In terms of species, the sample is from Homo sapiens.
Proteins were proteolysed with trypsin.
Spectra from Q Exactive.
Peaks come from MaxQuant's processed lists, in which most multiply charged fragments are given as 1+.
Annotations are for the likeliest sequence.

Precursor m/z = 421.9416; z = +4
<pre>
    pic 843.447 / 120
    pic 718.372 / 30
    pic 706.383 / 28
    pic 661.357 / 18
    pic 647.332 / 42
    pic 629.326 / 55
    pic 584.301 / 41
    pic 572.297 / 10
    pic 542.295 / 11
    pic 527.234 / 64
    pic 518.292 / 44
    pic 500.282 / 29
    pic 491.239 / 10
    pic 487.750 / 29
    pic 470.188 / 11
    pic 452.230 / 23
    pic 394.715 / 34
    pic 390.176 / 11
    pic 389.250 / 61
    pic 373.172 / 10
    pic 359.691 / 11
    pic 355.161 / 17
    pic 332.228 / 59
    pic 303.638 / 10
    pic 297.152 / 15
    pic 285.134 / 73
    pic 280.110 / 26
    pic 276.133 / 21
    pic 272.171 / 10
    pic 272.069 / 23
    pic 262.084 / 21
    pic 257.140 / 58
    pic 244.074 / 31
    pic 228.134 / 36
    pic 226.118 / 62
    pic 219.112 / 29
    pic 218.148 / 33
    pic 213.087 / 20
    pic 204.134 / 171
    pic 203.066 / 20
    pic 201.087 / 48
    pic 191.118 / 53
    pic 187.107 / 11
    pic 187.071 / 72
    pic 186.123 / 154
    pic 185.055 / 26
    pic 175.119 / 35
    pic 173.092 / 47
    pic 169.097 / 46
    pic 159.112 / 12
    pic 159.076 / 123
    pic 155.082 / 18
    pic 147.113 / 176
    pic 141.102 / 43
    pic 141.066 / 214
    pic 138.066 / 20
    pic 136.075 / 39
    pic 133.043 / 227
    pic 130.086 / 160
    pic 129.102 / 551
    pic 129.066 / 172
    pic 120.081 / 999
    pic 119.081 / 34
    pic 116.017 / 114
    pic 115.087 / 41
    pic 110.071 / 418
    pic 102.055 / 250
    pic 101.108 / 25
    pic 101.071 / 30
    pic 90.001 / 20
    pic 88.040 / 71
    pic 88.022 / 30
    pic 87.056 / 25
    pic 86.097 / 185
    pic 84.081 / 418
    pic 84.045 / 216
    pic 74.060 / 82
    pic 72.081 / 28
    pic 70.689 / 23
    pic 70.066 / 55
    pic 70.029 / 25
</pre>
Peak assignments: 147.11 (y1), 74.06 (y1 2+), 332.23 (y2), 389.25 (y3), 518.29 (y4), 647.33 (y5), 718.37 (y6), 359.69 (y6 2+), 187.07 (b2), 129.10 (y1-H2O), 130.09 (y1-NH3), 500.28 (y4-H2O), 629.33 (y5-H2O), 159.08 (a2), 355.16 (internal DKE-H2O), 373.17 (internal DKE), 84.05 (E-H2O immonium), 84.08 (K-NH3 immonium), 88.04 (D immonium), 101.11 (K immonium), 102.06 (E immonium), 120.08 (F immonium), 133.04 (C(cam) immonium)
Candidates:
#1 ADDKETC(+57.02)FAEEGK(+57.02)K	moderate